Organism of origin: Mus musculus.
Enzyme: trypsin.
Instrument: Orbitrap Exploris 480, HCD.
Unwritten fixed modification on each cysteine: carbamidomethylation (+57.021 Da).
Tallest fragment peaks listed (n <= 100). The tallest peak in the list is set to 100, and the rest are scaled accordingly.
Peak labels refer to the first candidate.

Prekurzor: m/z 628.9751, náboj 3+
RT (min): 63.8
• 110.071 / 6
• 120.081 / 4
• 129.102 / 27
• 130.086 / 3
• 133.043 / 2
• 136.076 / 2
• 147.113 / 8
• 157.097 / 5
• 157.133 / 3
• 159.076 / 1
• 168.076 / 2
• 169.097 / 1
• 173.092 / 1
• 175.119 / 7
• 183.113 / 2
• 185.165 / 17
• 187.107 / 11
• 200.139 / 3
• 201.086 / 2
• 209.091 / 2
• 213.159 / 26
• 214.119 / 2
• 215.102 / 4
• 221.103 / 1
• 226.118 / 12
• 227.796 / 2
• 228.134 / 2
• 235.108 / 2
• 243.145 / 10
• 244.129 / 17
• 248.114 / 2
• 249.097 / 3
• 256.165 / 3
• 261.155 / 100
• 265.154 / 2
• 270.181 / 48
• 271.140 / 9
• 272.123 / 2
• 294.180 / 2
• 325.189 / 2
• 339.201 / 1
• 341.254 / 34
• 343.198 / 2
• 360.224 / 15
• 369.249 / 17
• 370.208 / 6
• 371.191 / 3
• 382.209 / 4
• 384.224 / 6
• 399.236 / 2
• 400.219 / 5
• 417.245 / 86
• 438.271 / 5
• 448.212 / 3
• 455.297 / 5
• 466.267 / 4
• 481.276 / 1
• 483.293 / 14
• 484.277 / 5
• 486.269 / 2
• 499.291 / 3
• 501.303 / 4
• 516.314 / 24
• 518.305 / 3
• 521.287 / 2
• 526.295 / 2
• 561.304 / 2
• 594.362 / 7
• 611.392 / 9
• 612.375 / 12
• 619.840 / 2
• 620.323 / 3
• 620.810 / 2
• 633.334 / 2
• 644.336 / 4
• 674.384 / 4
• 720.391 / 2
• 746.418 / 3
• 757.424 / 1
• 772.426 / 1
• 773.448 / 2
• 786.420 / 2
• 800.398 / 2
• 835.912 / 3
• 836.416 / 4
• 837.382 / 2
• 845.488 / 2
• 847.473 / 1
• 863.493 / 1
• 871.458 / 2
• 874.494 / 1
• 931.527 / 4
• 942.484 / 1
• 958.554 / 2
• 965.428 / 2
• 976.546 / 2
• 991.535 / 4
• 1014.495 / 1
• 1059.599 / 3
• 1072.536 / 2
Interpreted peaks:
  175.119 y1 +R
  518.305 y4 +SQK
  633.334 y5 +D
  746.418 y6 +L
  845.488 y7 +V
  958.554 y8 +L
  1059.599 y9 +T
  720.391 y13^2
  800.398 y14^2 +C
  835.912 y15^2 +A
  215.102 b2 +DV
  187.107 a2
  110.071 immonium H
  133.043 immonium C(cam)
  836.416 y15^2 M+1
Peptide call: DVACGAN[Deamidated]HTLVLDSQKR [fair, 80%]